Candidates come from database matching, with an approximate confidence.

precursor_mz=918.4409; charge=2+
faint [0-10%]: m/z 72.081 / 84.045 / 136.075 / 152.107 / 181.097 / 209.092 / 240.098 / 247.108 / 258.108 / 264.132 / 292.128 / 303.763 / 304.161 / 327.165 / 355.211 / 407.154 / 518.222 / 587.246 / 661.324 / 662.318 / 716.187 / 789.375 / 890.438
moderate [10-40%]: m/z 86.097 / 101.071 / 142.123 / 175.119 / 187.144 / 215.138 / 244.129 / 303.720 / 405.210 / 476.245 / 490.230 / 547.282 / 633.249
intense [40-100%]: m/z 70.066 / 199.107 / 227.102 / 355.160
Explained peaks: 175.119 [y1 +R], 304.161 [y2 +E], 405.210 [y3 +T], 476.245 [y4 +A], 547.282 [y5 +A], 661.324 [y6 +N], 789.375 [y7 +Q], 890.438 [y8 +T], 215.138 [b2 +LT], 187.144 [a2], 181.097 [int(TP-H2O)], 199.107 [int(TP)], 209.092 [int(PE-H2O)], 227.102 [int(PE)], 240.098 [int(EQ-H2O)], 244.129 [int(AAT)], 258.108 [int(EQ)], 264.132 [int(QY-CO)], 292.128 [int(QY)], 355.160 [int(PEQ)], 407.154 [int(QYD)], 518.222 [int(PEQY)], 633.249 [int(PEQYD)], 70.066 [imm P], 72.081 [imm V], 84.045 [imm E-H2O], 86.097 [imm L/I], 101.071 [imm Q], 136.075 [imm Y]
Possible identities:
#1 LTPEQYDVTQNAATER (prob. 99%)
Modifications: none
Elemental formula: C77H122N22O30
Calculated mass: 1834.8697 Da
Share of listed intensity explained: 89%
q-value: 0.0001
Species: Fructobacillus tropaeoli
Measured neutral mass: 1834.867 Da

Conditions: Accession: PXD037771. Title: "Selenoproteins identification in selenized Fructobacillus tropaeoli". The specimen is from Fructobacillus tropaeoli. Sample details: strain: CRL 2034; material: cell-free extract; medium: MRSf; time: 24 h growth; extract: size-exclusion chromatography selenium peak fraction, trypsin digest. The proteins were cleaved with trypsin. Recorded with HCD fragmentation (instrument: Q Exactive HF).